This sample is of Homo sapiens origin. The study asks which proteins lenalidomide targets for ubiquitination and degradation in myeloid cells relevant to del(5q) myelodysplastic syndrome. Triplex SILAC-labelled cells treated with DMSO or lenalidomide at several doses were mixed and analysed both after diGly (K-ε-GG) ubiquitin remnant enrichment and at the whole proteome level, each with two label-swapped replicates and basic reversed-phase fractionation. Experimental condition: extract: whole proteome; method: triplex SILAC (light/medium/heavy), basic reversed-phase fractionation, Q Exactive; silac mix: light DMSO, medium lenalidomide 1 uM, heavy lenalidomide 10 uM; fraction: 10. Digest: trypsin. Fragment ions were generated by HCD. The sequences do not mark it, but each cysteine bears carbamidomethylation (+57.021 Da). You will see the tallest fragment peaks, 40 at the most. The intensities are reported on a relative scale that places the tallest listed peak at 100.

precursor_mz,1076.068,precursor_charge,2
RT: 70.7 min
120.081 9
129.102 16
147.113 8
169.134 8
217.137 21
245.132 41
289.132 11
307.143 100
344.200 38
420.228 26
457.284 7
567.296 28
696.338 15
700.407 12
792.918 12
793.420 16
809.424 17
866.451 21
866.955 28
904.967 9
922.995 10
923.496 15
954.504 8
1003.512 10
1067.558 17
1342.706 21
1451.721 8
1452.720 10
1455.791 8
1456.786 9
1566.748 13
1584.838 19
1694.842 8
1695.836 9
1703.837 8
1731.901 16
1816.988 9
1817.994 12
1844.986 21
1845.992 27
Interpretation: IMVIKDIEREDIEFICK, 0.99
Modified residues: only the fixed ones
Matched intensity: 94%
Neutral mass: 2150.121 Da
Order taken from the database: I1-M2, I7-D11
Explained peaks:
- 120.081: immonium F
- 129.102: y1-H2O
- 147.113: y1
- 217.137: a2
- 245.132: b2
- 289.132: y2-H2O
- 307.143: y2
- 344.200: b3
- 420.228: y3
- 457.284: b4
- 567.296: y4
- 696.338: y5
- 700.407: b6
- 792.918: b13++
- 793.420: b13++ isotope
- 809.424: y6
- 866.451: b14++
- 866.955: b14++ isotope
- 922.995: b15++
- 923.496: b15++ isotope
- 1067.558: prec-NH3++
- 1342.706: b11
- 1451.721: y11
- 1452.720: y11 isotope
- 1455.791: b12
- 1456.786: b12 isotope
- 1566.748: y12
- 1584.838: b13
- 1694.842: y13
- 1695.836: y13 isotope
- 1731.901: b14
- 1816.988: a15
- 1817.994: a15 isotope
- 1844.986: b15
- 1845.992: b15 isotope